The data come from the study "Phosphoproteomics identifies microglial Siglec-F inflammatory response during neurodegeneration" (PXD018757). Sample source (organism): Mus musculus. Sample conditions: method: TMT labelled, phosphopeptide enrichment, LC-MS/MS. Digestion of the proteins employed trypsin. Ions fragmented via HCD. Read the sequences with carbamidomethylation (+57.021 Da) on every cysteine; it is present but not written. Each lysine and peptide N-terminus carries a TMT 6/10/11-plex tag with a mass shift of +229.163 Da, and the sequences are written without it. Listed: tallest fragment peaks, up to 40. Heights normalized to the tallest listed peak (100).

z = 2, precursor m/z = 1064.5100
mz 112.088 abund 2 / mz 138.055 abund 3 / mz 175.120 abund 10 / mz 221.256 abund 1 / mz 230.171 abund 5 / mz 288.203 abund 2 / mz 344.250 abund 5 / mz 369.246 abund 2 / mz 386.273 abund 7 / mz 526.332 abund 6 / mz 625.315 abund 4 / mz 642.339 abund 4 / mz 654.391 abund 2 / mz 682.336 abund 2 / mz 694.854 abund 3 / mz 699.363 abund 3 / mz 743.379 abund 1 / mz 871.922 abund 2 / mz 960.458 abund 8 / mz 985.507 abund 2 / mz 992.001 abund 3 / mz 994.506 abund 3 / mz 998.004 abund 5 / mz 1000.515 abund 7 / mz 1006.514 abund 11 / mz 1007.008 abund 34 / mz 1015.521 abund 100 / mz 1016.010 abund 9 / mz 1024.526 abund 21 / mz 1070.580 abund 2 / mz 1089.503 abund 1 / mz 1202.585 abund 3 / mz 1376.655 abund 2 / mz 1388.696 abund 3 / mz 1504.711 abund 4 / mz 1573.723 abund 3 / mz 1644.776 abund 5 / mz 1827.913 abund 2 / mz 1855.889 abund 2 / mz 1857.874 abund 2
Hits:
  RAS(+79.97)QSSLESSSGPPCIR	0.99
PTMs: phosphorylation on S3; Molecular formula: C80[13C]4H144N26[15N]O33PS; Monoisotopic mass: 2126.9983 Da; Taxon: Mus musculus; Observed mass: 2127.005 Da; Order taken from the database: A2-S3, P13-C15
Assignments: 175.120 y1, 288.203 y2, 642.339 y5, 699.363 y6, 960.458 y9, 1089.503 y10, 1202.585 y11, 1376.655 y13, 1504.711 y14, 386.273 b1, 625.315 y5-17, 682.336 y6-17, 1573.723 y15-98, 1644.776 y16-98, 526.332 b3-98, 654.391 b4-98, 1070.580 b8-98, 1388.696 b12-98, 694.854 b12-98(2+), 743.379 b13-98(2+), 871.922 b15-98(2+), 1015.521 prec-98(2+), 112.088 R-17 immonium, 230.171 tag ion